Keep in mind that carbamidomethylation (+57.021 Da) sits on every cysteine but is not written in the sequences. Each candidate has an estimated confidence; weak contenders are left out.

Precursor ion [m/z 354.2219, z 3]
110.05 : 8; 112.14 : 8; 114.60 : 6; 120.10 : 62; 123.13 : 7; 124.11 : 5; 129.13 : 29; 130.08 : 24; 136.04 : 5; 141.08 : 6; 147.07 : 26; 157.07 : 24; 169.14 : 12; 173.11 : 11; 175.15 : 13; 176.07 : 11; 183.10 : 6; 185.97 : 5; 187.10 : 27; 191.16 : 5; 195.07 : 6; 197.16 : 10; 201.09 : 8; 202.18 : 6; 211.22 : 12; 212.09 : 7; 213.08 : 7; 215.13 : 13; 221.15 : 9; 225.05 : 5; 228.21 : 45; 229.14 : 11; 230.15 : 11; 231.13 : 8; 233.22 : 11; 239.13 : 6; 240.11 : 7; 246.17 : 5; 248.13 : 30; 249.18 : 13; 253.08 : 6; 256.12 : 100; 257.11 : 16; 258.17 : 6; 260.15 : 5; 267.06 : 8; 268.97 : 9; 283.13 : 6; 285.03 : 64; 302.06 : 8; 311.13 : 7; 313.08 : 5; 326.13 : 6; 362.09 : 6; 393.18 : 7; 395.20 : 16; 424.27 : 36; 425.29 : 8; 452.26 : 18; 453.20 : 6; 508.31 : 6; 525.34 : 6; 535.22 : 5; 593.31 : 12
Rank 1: RVPVTLFTK
Reliability: confident, 99%
Could also be: none close
Monoisotopic mass: 1059.6441 Da | Mass error: -0.2 ppm | Matched intensity: 36% | Bonds covered: 6 of 8 | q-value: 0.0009 | Observed mass: 1059.644 Da | Order not fixed by the main ion series: R1-V2, P3-V4
Annotation:
110.05 : 8 <?>; 112.14 : 8 <?>; 114.60 : 6 <?>; 120.10 : 62 <imm(F)>; 123.13 : 7 <?>; 124.11 : 5 <?>; 129.13 : 29 <?>; 130.08 : 24 <?>; 136.04 : 5 <?>; 141.08 : 6 <?>; 147.07 : 26 <y1>; 157.07 : 24 <?>; 169.14 : 12 <?>; 173.11 : 11 <?>; 175.15 : 13 <?>; 176.07 : 11 <?>; 183.10 : 6 <?>; 185.97 : 5 <?>; 187.10 : 27 <?>; 191.16 : 5 <?>; 195.07 : 6 <?>; 197.16 : 10 <?>; 201.09 : 8 <?>; 202.18 : 6 <?>; 211.22 : 12 <?>; 212.09 : 7 <?>; 213.08 : 7 <?>; 215.13 : 13 <?>; 221.15 : 9 <?>; 225.05 : 5 <?>; 228.21 : 45 <a2>; 229.14 : 11 <?>; 230.15 : 11 <y2-H2O>; 231.13 : 8 <?>; 233.22 : 11 <?>; 239.13 : 6 <b2-NH3>; 240.11 : 7 <?>; 246.17 : 5 <?>; 248.13 : 30 <y2>; 249.18 : 13 <?>; 253.08 : 6 <?>; 256.12 : 100 <b2>; 257.11 : 16 <?>; 258.17 : 6 <?>; 260.15 : 5 <?>; 267.06 : 8 <?>; 268.97 : 9 <?>; 283.13 : 6 <?>; 285.03 : 64 <?>; 302.06 : 8 <?>; 311.13 : 7 <?>; 313.08 : 5 <?>; 326.13 : 6 <?>; 362.09 : 6 <?>; 393.18 : 7 <?>; 395.20 : 16 <y3>; 424.27 : 36 <?>; 425.29 : 8 <?>; 452.26 : 18 <b4>; 453.20 : 6 <b4 13C>; 508.31 : 6 <y4>; 525.34 : 6 <?>; 535.22 : 5 <?>; 593.31 : 12 <?>

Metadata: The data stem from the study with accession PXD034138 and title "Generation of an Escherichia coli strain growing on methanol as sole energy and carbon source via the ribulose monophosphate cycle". Species: Escherichia coli. Conditions of this sample: material: cells. Digested with trypsin. Acquisition was done on Orbitrap Fusion Lumos. Low-resolution MS/MS; allow 0.5 m/z on fragment masses.